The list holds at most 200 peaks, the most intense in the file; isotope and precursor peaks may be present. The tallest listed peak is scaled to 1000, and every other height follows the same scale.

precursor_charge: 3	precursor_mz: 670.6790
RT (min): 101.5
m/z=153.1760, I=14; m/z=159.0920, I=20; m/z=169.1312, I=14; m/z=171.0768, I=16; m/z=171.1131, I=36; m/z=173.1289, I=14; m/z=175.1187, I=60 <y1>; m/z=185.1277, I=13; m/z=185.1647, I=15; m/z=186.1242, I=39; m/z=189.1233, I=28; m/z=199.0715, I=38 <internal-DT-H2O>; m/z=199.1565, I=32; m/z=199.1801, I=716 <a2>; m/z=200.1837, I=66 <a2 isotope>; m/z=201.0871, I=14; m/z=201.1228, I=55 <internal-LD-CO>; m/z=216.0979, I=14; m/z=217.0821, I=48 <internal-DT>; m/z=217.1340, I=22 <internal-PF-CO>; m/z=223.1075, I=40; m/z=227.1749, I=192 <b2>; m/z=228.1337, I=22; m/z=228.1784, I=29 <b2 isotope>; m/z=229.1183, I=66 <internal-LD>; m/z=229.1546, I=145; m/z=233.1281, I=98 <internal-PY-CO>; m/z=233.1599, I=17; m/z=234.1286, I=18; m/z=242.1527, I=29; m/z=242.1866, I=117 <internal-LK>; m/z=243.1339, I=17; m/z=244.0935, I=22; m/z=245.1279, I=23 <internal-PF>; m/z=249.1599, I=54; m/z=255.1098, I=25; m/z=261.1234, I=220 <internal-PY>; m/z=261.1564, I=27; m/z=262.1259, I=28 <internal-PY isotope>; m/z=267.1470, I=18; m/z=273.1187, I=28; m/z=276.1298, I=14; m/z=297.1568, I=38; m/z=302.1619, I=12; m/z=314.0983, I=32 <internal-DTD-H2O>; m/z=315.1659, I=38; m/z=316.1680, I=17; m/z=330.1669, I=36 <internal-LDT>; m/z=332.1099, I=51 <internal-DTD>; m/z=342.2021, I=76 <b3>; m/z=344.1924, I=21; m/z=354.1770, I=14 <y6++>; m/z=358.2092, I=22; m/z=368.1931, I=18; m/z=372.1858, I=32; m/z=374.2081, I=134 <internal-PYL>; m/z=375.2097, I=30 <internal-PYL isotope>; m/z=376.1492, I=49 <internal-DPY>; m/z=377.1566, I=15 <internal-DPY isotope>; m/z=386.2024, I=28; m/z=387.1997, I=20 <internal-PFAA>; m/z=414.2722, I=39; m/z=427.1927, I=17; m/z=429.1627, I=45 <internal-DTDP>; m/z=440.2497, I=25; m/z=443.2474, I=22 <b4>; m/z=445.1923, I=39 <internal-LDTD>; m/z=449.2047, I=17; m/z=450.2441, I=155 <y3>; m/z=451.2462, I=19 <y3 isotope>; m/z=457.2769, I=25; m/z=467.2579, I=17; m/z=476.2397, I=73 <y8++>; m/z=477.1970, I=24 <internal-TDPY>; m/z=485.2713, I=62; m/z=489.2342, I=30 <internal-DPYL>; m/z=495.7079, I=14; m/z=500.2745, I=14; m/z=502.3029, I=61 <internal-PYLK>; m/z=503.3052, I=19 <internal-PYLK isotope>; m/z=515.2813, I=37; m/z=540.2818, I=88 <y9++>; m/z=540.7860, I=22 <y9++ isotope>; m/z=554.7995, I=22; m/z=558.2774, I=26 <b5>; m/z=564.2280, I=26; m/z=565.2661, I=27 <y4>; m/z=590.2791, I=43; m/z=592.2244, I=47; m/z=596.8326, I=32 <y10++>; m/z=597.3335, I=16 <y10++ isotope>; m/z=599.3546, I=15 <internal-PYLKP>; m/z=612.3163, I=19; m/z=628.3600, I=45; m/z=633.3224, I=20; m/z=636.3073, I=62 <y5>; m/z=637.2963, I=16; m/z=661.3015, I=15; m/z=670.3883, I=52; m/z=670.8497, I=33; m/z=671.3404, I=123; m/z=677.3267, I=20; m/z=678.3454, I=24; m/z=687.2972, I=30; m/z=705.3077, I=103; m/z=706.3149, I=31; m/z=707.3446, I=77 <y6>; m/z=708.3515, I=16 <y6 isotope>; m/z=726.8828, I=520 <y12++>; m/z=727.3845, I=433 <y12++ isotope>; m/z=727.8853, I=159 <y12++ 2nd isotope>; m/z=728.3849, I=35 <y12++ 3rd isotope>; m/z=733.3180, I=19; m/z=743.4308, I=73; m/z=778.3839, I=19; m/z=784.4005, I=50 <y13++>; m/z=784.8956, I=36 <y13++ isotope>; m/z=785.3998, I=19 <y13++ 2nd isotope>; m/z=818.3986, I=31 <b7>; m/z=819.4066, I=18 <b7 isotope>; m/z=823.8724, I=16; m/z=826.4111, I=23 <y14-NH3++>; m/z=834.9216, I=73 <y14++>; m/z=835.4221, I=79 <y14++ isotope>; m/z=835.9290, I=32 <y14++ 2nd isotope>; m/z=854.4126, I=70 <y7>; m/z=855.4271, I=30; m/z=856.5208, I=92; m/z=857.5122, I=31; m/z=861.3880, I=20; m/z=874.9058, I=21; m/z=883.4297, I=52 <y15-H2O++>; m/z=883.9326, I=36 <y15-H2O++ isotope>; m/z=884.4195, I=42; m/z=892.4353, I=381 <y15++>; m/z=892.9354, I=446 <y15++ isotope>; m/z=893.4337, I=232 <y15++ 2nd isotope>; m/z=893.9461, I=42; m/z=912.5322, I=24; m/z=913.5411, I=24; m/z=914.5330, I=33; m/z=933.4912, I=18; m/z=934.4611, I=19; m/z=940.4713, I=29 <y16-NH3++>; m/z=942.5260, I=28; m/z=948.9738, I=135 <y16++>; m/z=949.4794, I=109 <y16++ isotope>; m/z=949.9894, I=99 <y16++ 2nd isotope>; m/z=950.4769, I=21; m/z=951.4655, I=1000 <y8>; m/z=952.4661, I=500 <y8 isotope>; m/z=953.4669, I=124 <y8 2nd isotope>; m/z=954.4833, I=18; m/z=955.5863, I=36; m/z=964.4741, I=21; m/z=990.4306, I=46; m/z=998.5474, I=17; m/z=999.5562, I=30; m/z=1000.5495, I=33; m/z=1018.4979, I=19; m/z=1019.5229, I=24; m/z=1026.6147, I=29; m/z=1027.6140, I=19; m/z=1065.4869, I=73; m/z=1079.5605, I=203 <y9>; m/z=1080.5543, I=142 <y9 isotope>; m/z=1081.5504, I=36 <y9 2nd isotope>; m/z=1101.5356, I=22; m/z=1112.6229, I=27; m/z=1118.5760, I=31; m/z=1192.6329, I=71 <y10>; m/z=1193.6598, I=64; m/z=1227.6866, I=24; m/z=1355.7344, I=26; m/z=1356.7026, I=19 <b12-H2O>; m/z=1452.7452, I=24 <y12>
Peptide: LLDTDPYLKPFAADFQR
Estimated confidence: 0.99
Lower-ranked matches: none close
Elemental formula: C94H140N22O27 | Error: -5.3 ppm | Matched intensity: 73% | Backbone bonds with an ion: 14 of 16 | Protein's organism: Cricetulus griseus | Measured neutral mass: 2009.015 Da | Order not fixed by the main ion series: P6-Y7, F15-Q16

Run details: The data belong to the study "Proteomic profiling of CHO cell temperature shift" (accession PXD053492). Sample source (organism): Cricetulus griseus. Recorded for this sample: strain: CHO-K1 (monoclonal antibody producing); material: cells; medium: SFM-II; treatment: temperature shift to 31 °C. Digested with trypsin. Which instrument and fragmentation? Orbitrap Eclipse and HCD.